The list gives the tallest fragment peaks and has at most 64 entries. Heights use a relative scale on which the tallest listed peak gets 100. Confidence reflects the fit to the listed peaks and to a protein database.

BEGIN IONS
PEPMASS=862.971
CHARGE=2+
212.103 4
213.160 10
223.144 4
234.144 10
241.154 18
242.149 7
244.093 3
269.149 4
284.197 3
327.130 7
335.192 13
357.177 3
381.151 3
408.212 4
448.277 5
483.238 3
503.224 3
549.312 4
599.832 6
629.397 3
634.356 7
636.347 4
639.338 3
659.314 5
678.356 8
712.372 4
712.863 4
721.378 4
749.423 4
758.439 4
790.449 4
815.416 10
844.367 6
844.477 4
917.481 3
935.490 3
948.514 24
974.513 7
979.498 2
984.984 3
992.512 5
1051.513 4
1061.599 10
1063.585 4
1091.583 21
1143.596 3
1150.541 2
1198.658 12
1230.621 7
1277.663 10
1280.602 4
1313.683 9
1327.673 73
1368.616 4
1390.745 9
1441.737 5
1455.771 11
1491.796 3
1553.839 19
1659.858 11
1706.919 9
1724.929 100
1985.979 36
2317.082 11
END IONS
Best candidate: GLIQDHISAGVWLTSK
Est. probability: 99%
Mods: none; Chemical formula: C78H125N21O23; Theoretical neutral mass: 1723.9257 Da; Intensity explained: 48%; Backbone bonds with an ion: 11 of 15; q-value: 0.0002; Protein match: DNA-directed RNA polymerase I subunit RPA190 (RPA190, P10964); Measured neutral mass: 1723.927 Da
Peak labels: 234.144 (y2+), 284.197 (b3+), 335.192 (y3+), 357.177 (internal IQD), 381.151 (internal QDH), 448.277 (y4+), 599.832 (y11++), 634.356 (y5+), 639.338 (b12++), 712.372 (y13-H2O++), 712.863 (y13-NH3++), 721.378 (y13++), 790.449 (y7+), 917.481 (b9-H2O+), 935.490 (b9+), 948.514 (y9+), 974.513 (b10-H2O+), 992.512 (b10+), 1061.599 (y10+), 1063.585 (a11+), 1091.583 (b11+), 1198.658 (y11+), 1277.663 (b12+), 1313.683 (y12+), 1390.745 (b13+), 1441.737 (y13+), 1491.796 (b14+), 1724.929 (precursor+)

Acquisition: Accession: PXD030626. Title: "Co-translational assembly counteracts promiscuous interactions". Species: Saccharomyces cerevisiae. Sample details: material: affinity pull-down eluate. Enzyme: trypsin. The mass spectrometer was Orbitrap Fusion Lumos. Where isotope peaks gave a fragment's charge, it was converted to its singly charged m/z.